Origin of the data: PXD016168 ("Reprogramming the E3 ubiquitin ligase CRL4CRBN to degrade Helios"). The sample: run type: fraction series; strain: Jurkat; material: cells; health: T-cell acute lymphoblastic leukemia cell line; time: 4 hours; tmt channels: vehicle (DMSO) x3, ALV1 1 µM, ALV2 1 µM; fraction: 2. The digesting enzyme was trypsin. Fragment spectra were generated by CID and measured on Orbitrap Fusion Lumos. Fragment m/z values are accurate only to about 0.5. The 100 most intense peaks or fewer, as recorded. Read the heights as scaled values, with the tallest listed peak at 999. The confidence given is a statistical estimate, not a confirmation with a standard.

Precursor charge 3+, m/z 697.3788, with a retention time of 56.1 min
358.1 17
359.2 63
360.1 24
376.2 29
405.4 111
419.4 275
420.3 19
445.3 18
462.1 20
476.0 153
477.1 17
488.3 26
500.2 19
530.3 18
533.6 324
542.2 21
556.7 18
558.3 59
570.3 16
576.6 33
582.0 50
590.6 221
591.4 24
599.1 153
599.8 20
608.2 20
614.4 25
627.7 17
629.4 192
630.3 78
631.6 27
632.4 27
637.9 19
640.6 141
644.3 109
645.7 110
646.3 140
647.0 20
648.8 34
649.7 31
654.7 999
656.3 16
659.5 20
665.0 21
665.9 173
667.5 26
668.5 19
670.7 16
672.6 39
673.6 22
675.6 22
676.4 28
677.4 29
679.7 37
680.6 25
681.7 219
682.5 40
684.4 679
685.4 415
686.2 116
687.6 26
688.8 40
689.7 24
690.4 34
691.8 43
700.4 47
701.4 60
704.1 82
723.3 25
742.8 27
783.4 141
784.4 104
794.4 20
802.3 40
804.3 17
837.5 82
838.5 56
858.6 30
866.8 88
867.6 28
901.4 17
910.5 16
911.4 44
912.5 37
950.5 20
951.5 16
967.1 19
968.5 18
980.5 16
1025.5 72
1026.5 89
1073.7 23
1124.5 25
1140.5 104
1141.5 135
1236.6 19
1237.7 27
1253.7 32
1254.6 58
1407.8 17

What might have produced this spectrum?
(tmt)-QSIAAHLDNQVPVESPR
Assignment confidence: 99%

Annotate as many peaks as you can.
y3	359.2
b6++	419.4
b7++	476.0
y4	488.3
b8++	533.6
b3	558.3
b9++	590.6
b4	629.4
b4 M+1	630.3
b10-H2O++ or b10-NH3++	645.7
b10++	654.7
y6	684.4
b5	700.4
b11++	704.1
y7	783.4
b6	837.5
b6 M+1	838.5
b14++ or y16++	866.8
y8	911.4
y9	1025.5
y10	1140.5
y11	1253.7

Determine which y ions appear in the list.
y3, y4, y6, y7, y8, y9, y10 and y11.